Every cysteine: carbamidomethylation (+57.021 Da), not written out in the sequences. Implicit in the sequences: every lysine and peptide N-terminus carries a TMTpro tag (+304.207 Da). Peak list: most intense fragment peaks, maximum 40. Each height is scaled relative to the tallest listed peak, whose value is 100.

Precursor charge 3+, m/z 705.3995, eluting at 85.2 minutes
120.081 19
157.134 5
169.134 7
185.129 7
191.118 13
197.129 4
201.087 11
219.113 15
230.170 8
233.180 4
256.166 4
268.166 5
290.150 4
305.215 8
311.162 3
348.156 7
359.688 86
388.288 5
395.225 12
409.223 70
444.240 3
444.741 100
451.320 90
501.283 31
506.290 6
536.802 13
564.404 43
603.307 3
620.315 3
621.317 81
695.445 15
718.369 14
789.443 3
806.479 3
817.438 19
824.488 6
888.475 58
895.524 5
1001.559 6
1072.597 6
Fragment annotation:
- 120.081: F immonium
- 157.134: int. AL-CO
- 169.134: int. PV-CO
- 185.129: int. AL
- 191.118: int. AF-CO
- 197.129: int. PV
- 201.087: int. AE
- 219.113: int. AF
- 256.166: int. ALA
- 268.166: int. PVA
- 290.150: int. AFA
- 305.215: intact tag
- 348.156: int. FAE
- 451.320: y1
- 506.290: b2
- 564.404: y2
- 603.307: b3-H2O
- 621.317: b3
- 695.445: y3
- 718.369: b4
- 789.443: a5
- 806.479: y4-H2O
- 817.438: b5
- 824.488: y4
- 888.475: b6
- 895.524: y5
- 1001.559: b7
- 1072.597: b8
Top candidate: SNDPVALAFAEMLK (secure)
Mods: only the fixed ones | Chemical formula: C83[13C]14H158N18[15N]4O27S | Calculated monoisotopic mass: 2113.1739 Da | Precursor error: +1.3 ppm | Share of listed intensity explained: 58% | Backbone bonds with an ion: 12 of 13 | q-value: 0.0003

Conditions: Source organism: Rattus norvegicus. Sample conditions: material: whole brain. The sample was digested using trypsin. Measured on Orbitrap Fusion (HCD).